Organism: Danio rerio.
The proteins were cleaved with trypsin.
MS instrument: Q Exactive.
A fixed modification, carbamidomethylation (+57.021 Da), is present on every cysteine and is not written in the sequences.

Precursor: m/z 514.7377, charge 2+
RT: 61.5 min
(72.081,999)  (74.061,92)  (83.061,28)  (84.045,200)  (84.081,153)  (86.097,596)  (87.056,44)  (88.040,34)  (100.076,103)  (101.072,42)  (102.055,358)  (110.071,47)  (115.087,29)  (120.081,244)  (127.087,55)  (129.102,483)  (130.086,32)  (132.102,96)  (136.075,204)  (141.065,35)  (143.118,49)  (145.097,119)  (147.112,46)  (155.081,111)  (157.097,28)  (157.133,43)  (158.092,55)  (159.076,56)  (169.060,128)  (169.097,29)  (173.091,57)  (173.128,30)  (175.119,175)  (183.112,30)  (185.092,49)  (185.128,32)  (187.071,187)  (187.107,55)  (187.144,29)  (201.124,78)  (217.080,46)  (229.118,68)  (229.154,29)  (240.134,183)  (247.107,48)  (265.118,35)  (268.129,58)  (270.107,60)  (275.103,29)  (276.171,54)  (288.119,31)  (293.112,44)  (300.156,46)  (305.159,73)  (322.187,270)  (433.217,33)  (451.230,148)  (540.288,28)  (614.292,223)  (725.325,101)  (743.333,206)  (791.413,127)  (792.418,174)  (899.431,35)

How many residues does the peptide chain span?
8 residues long.

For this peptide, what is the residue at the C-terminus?
R, that is, arginine.

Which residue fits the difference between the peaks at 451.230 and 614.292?
A gap of 163.062 fits tyrosine (Y), residue mass 163.063.

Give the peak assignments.
175.12	y1+
322.19	y2+
451.23	y3+
614.29	y4+
743.33	y5+
899.43	y7+
187.07	b2+
158.09	y1-NH3+
305.16	y2-NH3+
433.22	y3-H2O+
725.33	y5-H2O+
169.06	b2-H2O+
268.13	b3-H2O+
102.06	a1+
159.08	a2+
129.10	GV-CO internal
157.10	GV internal
201.12	VE-CO internal
229.12	VE internal
265.12	EY-CO internal
275.10	EY-H2O internal
293.11	EY internal
72.08	imm V
84.05	imm E-H2O
120.08	imm F
136.08	imm Y

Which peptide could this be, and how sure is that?
#1 EGVEYEFR, 99%

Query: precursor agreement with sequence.
The error is -0.2 ppm relative to the theoretical m/z of 514.7378.

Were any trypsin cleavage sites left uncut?
None were missed.

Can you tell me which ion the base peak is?
The ion imm V gives the peak at m/z 72.081; it corresponds to the immonium ion of valine.